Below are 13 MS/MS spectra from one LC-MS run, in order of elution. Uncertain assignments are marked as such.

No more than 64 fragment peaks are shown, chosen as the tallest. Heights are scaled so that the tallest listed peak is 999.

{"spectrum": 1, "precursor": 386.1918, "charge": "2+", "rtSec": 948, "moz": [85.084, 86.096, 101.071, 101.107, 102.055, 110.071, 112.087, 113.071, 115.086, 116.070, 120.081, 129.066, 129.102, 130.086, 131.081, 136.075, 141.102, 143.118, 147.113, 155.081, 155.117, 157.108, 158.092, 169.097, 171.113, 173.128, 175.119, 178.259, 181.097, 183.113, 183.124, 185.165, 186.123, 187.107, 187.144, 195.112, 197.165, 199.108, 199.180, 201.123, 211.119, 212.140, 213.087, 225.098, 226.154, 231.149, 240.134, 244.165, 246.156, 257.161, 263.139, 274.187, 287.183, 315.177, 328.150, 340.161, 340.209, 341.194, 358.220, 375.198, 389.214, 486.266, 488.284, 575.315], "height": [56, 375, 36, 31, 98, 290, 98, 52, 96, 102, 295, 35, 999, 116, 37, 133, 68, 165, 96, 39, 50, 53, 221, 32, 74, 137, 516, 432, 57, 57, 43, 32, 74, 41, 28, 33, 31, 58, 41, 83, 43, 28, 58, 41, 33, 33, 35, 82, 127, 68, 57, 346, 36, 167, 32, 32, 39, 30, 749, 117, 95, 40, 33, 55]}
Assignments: none made
First choice: unassigned

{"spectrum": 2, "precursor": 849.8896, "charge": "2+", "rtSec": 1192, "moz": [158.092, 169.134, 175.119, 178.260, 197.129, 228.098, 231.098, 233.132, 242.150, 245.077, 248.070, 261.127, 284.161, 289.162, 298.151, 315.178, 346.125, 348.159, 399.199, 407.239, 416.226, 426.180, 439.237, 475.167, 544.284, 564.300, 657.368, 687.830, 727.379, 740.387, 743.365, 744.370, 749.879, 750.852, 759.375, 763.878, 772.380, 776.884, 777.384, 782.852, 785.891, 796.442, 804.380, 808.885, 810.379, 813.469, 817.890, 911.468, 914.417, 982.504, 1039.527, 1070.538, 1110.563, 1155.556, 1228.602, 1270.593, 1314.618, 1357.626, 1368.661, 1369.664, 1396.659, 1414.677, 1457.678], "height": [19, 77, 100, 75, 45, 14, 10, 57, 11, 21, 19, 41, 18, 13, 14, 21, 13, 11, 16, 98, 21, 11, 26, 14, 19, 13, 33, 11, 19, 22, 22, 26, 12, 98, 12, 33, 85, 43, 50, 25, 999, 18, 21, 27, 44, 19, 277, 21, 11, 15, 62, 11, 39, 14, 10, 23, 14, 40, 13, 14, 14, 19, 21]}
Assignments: none made
First choice: none found

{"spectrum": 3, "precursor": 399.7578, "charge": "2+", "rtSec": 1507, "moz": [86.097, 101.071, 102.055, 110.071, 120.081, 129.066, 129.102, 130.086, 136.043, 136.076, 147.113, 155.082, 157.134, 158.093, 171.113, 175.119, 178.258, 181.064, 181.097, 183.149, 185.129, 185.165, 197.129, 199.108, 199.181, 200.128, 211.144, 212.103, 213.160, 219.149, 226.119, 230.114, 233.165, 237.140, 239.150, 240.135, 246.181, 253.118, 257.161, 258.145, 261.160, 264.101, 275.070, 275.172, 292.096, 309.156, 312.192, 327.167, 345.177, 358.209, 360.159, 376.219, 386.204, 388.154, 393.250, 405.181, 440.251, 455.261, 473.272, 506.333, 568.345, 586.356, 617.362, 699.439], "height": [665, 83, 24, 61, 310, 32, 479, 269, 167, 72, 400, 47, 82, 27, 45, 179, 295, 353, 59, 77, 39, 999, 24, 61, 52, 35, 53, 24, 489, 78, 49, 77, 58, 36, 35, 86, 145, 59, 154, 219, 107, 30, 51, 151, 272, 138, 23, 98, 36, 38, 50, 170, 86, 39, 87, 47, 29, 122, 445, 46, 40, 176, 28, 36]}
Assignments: 147.11 y1 +K | 275.17 y2 +Q | 376.22 y3 +T | 473.27 y4 +P | 237.14 y4^2 | 586.36 y5 +L | 699.44 y6 +L | 213.16 b2 +VL | 129.10 y1-18 | 130.09 y1-17 | 257.16 y2-18 | 258.15 y2-17 | 358.21 y3-18 | 455.26 y4-18 | 568.35 y5-18 | 506.33 b5-18 | 185.17 a2 | 171.11 internal PT-28 | 181.10 internal PT-18 | 183.15 internal LP-28 | 199.11 internal PT | 211.14 internal LP | 212.10 internal TQ-18 | 230.11 internal TQ | 309.16 internal PTQ-18 | 312.19 internal LPT | 327.17 internal PTQ | 440.25 internal LPTQ | 86.10 Imm-L/I | 101.07 Imm-Q
First choice: VLLPTQK
How sure: fairly high
Elemental formula: C37H67N9O10 | Precursor error: -0.1 ppm | Intensity explained: 64% | Taxon: Homo sapiens | Stretches of unproven order: none

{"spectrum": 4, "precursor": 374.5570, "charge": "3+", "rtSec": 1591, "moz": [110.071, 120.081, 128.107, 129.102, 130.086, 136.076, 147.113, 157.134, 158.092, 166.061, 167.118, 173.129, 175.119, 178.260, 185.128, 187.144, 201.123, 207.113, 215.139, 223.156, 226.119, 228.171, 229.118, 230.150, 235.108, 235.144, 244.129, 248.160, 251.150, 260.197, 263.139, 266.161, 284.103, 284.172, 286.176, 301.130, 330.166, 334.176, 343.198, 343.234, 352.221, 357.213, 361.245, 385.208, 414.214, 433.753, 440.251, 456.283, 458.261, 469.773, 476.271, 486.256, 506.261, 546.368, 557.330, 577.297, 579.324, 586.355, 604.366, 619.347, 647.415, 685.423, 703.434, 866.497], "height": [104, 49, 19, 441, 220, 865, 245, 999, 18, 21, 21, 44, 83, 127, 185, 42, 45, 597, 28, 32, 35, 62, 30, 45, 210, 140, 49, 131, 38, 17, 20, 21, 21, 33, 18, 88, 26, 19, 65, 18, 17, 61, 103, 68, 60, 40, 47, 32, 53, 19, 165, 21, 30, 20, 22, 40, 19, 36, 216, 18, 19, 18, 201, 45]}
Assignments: none made
First choice: unknown

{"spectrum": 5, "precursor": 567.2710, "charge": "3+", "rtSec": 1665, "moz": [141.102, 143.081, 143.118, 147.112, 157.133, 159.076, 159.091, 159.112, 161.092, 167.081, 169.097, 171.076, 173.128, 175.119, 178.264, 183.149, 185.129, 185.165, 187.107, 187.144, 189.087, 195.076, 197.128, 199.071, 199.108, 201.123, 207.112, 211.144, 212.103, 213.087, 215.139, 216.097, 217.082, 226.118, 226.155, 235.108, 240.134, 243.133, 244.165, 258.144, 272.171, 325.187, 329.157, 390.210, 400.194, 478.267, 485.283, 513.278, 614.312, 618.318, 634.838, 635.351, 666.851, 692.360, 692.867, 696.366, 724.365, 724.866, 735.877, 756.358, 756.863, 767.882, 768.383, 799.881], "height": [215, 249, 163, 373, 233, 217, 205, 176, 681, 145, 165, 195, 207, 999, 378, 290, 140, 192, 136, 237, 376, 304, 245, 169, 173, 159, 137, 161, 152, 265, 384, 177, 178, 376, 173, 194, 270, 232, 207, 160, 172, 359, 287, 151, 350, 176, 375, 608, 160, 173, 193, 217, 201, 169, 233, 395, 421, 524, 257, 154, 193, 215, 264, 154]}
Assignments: 175.12 y1 +R | 635.35 y5 | 756.36 y12^2 | 799.88 y13^2 +S | 189.09 b2 +TS | 618.32 y5-17 | 724.37 y12-64^2 | 767.88 y13-64^2 | 171.08 b2-18 | 161.09 a2 | 724.87 y12-64^2 iso1 | 756.86 y12^2 iso1 | 768.38 y13-64^2 iso1
First choice: TSDELRDTM[Oxidation]SLM[Oxidation]IR
How sure: very low

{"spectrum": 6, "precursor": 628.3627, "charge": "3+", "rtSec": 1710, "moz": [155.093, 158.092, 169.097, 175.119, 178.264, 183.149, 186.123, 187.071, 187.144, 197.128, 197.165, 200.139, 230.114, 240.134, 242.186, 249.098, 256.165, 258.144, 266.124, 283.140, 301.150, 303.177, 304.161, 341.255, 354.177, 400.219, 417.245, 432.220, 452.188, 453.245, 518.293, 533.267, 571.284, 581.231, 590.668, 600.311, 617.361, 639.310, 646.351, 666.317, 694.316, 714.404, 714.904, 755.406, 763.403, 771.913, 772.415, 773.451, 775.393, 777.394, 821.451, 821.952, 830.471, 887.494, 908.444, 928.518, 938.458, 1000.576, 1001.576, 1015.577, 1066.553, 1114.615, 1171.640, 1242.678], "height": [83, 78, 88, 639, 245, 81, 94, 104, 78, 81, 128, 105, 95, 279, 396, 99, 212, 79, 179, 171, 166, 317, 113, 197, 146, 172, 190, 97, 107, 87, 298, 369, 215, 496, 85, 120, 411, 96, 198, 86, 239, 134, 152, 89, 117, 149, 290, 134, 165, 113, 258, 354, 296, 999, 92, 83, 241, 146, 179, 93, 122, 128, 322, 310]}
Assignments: none made
First choice: none found
Some peaks fit a peptide that may have been co-isolated: HQEGEIFDTEKEKYEITEQR (4+), giving 175.12 y1 | 266.12 b2 | 303.18 y2 | 432.22 y3 | 452.19 b4 | 533.27 y4 | 581.23 b5 | 646.35 y5 | 694.32 b6 | 775.39 y6 | 938.46 y7 | 1066.55 y8

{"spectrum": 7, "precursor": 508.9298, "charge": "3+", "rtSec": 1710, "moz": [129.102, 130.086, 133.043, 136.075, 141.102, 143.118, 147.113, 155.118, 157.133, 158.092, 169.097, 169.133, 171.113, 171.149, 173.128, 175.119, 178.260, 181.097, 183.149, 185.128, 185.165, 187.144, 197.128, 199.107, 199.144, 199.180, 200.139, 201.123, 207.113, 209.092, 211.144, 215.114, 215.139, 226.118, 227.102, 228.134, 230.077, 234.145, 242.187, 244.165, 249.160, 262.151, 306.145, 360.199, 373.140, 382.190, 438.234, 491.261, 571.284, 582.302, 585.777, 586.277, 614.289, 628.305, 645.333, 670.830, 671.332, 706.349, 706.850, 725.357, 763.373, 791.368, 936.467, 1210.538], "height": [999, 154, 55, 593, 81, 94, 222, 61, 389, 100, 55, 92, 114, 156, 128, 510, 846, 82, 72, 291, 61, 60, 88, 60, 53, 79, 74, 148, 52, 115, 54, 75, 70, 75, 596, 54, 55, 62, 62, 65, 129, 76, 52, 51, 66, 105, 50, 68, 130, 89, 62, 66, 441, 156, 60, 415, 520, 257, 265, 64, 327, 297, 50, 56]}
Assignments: 175.12 y1 +R | 582.30 y4 +PFY | 585.78 y9^2 | 614.29 y10^2 +G | 670.83 y11^2 +L | 706.35 y12^2 +A | 185.13 b2 +LA | 158.09 y1-17 | 936.47 y7-17 | 1210.54 y10-17 | 157.13 a2 | 228.13 internal LGG | 133.04 Imm-C(cam) | 136.08 Imm-Y | 586.28 y9^2 iso1 | 671.33 y11^2 iso1 | 706.85 y12^2 iso1
First choice: LALGGC[Carbamidomethyl]TNRPFYR
How sure: high
Elemental formula: C67H105N21O18S | Precursor error: +0.6 ppm | Intensity explained: 39% | Taxon: Homo sapiens | Stretches of unproven order: G5-R9, P10-Y12

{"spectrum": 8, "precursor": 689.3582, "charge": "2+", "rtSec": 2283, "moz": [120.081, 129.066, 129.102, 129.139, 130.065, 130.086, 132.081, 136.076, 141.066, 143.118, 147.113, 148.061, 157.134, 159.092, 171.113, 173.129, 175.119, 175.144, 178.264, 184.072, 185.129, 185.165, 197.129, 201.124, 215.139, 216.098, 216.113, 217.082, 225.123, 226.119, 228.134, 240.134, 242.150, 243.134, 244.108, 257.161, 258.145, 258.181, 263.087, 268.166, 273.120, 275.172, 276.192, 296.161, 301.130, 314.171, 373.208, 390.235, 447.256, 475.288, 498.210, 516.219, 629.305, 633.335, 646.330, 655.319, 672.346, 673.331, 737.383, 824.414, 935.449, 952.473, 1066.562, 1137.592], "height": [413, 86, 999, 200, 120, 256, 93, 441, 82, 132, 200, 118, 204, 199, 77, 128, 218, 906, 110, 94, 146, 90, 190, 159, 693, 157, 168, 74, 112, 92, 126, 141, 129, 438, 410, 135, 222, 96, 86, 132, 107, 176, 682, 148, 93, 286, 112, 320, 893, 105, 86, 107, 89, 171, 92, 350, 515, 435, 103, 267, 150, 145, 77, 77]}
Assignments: none made
First choice: unidentified

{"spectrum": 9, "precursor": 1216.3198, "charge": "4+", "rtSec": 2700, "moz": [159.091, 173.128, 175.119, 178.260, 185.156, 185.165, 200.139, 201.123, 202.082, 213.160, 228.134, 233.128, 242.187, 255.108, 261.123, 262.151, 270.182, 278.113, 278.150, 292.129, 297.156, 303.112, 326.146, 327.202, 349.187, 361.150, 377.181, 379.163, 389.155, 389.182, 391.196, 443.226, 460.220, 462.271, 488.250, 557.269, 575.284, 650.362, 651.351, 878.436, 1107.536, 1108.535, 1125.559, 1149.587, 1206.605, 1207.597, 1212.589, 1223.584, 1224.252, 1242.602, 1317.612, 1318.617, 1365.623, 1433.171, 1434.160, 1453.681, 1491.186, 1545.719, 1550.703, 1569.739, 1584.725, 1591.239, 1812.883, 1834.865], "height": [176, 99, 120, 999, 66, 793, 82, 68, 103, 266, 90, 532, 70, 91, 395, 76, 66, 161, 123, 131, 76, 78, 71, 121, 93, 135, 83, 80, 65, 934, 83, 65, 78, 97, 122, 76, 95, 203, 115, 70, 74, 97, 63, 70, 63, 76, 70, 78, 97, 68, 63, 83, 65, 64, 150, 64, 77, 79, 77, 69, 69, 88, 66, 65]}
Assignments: none made
First choice: no confident match

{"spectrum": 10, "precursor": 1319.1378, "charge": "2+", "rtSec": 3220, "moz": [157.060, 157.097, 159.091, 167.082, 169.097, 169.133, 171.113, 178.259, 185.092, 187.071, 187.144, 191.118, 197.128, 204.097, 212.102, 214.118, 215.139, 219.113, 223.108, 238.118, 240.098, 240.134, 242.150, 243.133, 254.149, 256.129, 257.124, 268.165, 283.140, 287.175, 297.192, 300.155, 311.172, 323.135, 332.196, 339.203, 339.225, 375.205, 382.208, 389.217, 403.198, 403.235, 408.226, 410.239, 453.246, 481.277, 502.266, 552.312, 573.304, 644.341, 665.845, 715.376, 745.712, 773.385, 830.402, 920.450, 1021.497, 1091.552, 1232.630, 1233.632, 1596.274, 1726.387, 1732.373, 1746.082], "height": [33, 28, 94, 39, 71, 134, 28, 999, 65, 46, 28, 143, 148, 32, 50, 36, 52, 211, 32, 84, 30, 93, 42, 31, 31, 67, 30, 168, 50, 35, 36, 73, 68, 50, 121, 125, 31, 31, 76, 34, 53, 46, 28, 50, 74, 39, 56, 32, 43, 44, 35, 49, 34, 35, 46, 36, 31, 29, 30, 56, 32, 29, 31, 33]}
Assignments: none made
First choice: not identified

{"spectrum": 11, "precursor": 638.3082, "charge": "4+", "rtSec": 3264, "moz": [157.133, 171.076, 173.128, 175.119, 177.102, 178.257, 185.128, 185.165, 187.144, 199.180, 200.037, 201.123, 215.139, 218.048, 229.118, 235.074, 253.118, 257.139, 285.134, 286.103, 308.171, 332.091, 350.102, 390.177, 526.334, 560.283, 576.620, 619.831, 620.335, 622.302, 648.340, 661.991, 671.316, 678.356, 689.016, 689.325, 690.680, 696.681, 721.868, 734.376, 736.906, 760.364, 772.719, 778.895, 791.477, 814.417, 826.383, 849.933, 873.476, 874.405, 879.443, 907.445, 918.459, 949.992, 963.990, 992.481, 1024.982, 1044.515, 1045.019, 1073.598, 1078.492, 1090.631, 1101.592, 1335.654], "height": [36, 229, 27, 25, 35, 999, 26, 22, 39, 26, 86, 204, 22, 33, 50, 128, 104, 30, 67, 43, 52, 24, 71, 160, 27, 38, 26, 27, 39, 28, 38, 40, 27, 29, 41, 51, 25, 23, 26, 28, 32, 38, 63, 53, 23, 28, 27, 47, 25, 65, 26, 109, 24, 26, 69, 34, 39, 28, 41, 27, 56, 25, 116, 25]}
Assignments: 253.12 y2 +FS | 390.18 y3 +H | 560.28 y5 +GI | 689.33 y6 +E | 760.36 y7 +A | 874.41 y8 +N | 1078.49 y10 +GF | 1044.52 y18^2 | 696.68 y18^3 | 734.38 y19^3 +I | 772.72 y20^3 +D | 235.07 b2 +SM[Oxidation] | 350.10 b3 +D | 1335.65 b11 | 671.32 y6-18 | 171.08 b2-64 | 286.10 b3-64 | 332.09 b3-18 | 308.17 internal LHG | 1045.02 y18^2 iso1
First choice: SM[Oxidation]DIDDFIRLLHGFNAEGIHFS
How sure: high
Elemental formula: C114H168N30O35S | Precursor error: +1.1 ppm | Intensity explained: 32% | Taxon: Homo sapiens | Stretches of unproven order: S1-M2, D5-L11, G13-F14, G18-I19, F21-S22

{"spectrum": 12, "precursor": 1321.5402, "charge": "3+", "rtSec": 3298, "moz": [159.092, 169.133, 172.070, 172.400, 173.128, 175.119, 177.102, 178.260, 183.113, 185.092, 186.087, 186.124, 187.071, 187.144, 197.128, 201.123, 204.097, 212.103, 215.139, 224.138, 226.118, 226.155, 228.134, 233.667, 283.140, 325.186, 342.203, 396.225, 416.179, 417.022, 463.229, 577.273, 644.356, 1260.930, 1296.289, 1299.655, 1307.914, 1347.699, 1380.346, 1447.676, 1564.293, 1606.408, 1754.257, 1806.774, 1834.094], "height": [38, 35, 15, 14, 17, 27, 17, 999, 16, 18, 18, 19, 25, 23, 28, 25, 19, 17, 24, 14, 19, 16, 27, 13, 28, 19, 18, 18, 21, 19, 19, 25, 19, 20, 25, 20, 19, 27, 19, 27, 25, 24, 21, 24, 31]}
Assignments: none made
First choice: not identified

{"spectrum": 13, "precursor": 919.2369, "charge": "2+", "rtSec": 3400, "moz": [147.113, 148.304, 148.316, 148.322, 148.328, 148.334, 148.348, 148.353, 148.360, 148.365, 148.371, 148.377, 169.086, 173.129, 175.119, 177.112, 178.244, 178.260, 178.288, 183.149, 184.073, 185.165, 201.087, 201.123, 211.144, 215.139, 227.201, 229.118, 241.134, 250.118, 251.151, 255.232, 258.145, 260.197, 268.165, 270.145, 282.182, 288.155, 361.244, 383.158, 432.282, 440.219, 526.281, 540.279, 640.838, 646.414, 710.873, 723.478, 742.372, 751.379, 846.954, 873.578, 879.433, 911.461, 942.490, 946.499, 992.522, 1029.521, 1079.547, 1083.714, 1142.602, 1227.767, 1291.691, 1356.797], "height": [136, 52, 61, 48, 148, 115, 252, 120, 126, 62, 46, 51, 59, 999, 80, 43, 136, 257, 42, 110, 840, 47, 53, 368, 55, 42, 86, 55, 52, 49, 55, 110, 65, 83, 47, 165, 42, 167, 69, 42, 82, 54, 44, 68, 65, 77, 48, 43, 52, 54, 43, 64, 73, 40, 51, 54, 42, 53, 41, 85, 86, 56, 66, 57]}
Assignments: none made
First choice: no confident match

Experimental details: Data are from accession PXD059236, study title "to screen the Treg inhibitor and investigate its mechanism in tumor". Organism of origin: Homo sapiens. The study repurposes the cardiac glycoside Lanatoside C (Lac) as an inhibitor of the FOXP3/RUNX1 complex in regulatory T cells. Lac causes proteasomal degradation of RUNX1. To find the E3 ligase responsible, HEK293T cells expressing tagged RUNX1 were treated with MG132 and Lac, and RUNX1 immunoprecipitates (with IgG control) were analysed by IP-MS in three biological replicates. Conditions of this sample: strain: HEK293T expressing RUNX1-Clu-Myc; genotype: overexpression of RUNX1-Clu-Myc; treatment: MG132 then Lanatoside C; dose: MG132 5 µM; time: MG132 1 h, then Lanatoside C 6 h. The digesting enzyme was trypsin. MS2 spectra: HCD, acquired on Orbitrap Fusion Lumos.